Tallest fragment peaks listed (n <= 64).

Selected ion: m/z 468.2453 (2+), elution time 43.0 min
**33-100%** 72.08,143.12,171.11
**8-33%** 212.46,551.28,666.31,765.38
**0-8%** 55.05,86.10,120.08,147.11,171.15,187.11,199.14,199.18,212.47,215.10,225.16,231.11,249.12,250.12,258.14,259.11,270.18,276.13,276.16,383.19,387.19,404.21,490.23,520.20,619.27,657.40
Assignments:
147.11 → y1
276.16 → y2
404.21 → y3
551.28 → y4
666.31 → y5
765.38 → y6
383.19 → y6++
171.11 → b2
270.18 → b3
258.14 → y2-H2O
387.19 → y3-NH3
143.12 → a2
171.15 → internal-VV-CO
187.11 → internal-VD-CO
199.14 → internal-VV
215.10 → internal-VD
276.13 → internal-FQ
490.23 → internal-VDFQ
520.20 → internal-DFQE
72.08 → Imm-V
120.08 → Imm-F
Proposed peptide: AVVDFQEK
Confidence: 0.99
PTMs: none
Error: +0.1 ppm
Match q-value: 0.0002
Protein's organism: Cryptococcus neoformans

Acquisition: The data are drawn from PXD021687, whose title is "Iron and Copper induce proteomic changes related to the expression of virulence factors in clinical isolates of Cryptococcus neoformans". This sample is of Cryptococcus neoformans VNI origin. Enzyme: trypsin. The peptides were measured on Q Exactive HF.